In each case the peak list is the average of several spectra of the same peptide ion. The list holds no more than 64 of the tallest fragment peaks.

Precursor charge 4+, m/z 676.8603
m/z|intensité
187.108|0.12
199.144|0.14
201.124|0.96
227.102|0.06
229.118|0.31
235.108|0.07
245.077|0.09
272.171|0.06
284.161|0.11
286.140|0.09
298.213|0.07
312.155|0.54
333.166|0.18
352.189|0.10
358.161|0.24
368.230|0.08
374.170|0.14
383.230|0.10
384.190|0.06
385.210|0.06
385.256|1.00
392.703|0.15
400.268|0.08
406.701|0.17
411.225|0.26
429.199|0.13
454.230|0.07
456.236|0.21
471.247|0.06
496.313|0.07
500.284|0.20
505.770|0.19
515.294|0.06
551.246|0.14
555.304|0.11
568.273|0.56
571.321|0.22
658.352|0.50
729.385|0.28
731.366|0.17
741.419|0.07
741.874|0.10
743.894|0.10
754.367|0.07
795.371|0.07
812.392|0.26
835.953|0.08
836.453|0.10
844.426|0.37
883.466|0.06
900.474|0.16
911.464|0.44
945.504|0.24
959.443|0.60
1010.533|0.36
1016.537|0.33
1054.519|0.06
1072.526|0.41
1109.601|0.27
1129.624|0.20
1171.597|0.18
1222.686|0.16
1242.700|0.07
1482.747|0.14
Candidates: {"PAIGDNPFVVVLPDVVIDDASADPLR": "99%"}
Elemental formula: C122H194N30O39 | Calculated mass: 2703.4119 Da | Intensity explained: 65% | Backbone bonds with an ion: 15 of 25 | Protein: UTP--glucose-1-phosphate uridylyltransferase (galF, P0AAB6) | Protein positions: 119-144 | Stretches of unproven order: P1-D5, P7-F8, P13-V15, P24-R26
Fragment annotation:
385.256 y(3)
500.284 y(4)
571.321 y(5)
658.352 y(6)
729.385 y(7)
959.443 y(9)
1072.526 y(10)
1171.597 y(11)
1482.747 y(14)
741.874 y(14)++
454.230 b(5)
568.273 b(6)
812.392 b(8)
911.464 b(9)
1010.533 b(10)
1109.601 b(11)
1222.686 b(12)
368.230 y(3)-NH3
1054.519 y(10)-H2O
551.246 b(6)-NH3
795.371 b(8)-NH3
883.466 a(9)
199.144 internal-VV
201.124 internal-ID-CO
229.118 internal-ID
286.140 internal-IGD
298.213 internal-VVV
312.155 internal-PDV
411.225 internal-PDVV

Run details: This one is from Escherichia coli. Peptides were fragmented with HCD.